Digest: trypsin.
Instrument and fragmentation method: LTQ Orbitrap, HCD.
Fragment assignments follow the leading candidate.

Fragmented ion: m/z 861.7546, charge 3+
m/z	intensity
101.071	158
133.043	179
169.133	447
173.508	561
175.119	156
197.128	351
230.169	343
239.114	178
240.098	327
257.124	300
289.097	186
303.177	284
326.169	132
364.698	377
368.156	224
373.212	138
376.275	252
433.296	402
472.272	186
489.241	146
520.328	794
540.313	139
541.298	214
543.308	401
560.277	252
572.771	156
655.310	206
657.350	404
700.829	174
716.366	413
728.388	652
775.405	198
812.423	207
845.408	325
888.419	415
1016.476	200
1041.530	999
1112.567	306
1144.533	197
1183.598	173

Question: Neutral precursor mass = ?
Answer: A neutral mass of 2582.242 Da follows from (m/z − 1.00728) × 3.

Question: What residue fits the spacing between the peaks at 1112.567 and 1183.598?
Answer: The gap amounts to 71.031; the matching residue is alanine (A) at residue mass 71.037.

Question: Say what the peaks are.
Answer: 175.119 (y1 +R), 303.177 (y2 +Q), 489.241 (y4 +GE), 560.277 (y5 +A), 716.366 (y7 +GV), 845.408 (y8 +E), 1041.530 (y10 +PV), 1112.567 (y11 +A), 1183.598 (y12 +A), 472.272 (b2 +[TMT6plex]-NQ), 543.308 (b3 +A), 657.350 (b4 +N), 728.388 (b5 +A), 888.419 (b6 +C[Carbamidomethyl]), 1016.476 (b7 +Q), 1144.533 (b8 +Q), 169.133 (internal-PV-CO), 197.128 (internal-PV), 257.124 (internal-QQ), 289.097 (internal-C[Carbamidomethyl]Q), 326.169 (internal-PVE), 101.071 (Q immonium), 133.043 (C(cam) immonium), 230.169 (cleaved tag)

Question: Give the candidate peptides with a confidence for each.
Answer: [TMT6plex]-NQANAC[Carbamidomethyl]QQQQAAPVEGVAGEQR, probability 99%

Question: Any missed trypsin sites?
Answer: Missed sites: 0.

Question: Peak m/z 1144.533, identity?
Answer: m/z 1144.533 is assigned as b8, that is, the first 8 residues (NQANACQQ), charge 1+.

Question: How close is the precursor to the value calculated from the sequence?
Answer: The calculated m/z equals 861.7559; accordingly, the error equals -1.5 ppm.

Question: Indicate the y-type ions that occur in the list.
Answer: y1, y2, y4, y5, y7, y8, y10, y11 and y12.